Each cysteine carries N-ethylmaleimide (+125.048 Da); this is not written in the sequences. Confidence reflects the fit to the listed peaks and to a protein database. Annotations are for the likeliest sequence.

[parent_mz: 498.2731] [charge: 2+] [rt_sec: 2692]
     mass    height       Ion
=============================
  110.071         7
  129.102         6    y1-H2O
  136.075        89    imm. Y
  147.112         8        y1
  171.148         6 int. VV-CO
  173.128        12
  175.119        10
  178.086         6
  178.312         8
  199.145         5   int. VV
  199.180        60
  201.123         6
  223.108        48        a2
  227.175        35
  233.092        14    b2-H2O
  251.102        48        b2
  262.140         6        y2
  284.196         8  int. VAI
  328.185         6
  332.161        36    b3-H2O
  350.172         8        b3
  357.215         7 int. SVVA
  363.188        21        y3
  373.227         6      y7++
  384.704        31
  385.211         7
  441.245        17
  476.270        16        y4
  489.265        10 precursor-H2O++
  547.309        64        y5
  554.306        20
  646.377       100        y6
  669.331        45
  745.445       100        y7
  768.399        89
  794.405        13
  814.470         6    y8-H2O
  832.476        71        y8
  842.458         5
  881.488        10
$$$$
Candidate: YSVVAITDK
Est. probability: 99%
Modified residues: none | Mass error: -1.9 ppm | Share of listed intensity explained: 64% | Bond coverage: 8 of 8 | Neutral mass: 994.532 Da

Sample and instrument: Species listed for the study: Yarrowia lipolytica and Rhodotorula toruloides. The sample: strain: IFO0880; material: cells; method: label-free data-dependent acquisition, Orbitrap Fusion Lumos. Digestion protease: trypsin. Tandem mass spectra were obtained by HCD.